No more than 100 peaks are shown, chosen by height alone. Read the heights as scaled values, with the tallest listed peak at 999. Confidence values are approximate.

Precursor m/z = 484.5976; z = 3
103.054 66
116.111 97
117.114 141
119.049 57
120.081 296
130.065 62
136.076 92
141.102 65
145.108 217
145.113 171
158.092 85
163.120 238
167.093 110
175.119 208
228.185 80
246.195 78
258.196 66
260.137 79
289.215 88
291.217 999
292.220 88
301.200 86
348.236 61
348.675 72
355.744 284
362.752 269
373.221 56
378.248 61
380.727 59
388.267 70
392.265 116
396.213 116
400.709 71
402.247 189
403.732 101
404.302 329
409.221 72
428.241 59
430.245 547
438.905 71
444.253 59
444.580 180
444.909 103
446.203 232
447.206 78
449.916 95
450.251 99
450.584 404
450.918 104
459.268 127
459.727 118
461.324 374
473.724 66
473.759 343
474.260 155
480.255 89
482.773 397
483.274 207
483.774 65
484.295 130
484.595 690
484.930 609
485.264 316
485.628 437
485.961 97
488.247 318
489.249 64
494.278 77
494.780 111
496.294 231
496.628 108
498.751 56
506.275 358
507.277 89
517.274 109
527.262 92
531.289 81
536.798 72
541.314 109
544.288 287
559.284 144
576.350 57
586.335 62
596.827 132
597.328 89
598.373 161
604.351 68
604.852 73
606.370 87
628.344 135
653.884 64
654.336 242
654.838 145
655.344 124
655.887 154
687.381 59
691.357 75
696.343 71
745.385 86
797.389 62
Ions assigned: 116.111: reporter ion | 117.114: reporter ion | 145.108: tag ion | 158.092: y1-NH3 | 175.119: y1 | 260.137: b1 | 373.221: b2 | 380.727: b4(2+) | 473.759: b6(2+) | 474.260: b6(2+) isotope | 482.773: y7(2+) | 483.274: y7(2+) isotope | 483.774: y7(2+) 2nd isotope | 484.595: parent(3+) | 484.930: parent(3+) isotope | 485.264: parent(3+) 2nd isotope | 488.247: b3 | 489.249: b3 isotope | 506.275: y4 | 507.277: y4 isotope | 517.274: b7(2+) | 596.827: y9(2+) | 597.328: y9(2+) isotope
Peptide call: (itraq4)-DLDK(itraq4)ADSMIR (firm)
Modified residues: an iTRAQ 4-plex tag on the N-terminus and an iTRAQ 4-plex tag on K4
Chemical formula: C55[13C]6H106N16[15N]2O20S
Theoretical neutral mass: 1450.7693 Da
Bonds covered: 7 of 9
Protein match: Plectin (PLEC, Q15149)
Protein positions: 578-587
Stretches of unproven order: A5-D6, M8-I9

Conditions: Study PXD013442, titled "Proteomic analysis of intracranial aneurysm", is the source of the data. This sample is of Homo sapiens origin. Sample details: material: brain vessel tissue; groups in itraq mix: control and three intracranial aneurysm subgroups (pooled). Digested with trypsin. Which instrument and fragmentation? LTQ Orbitrap and HCD.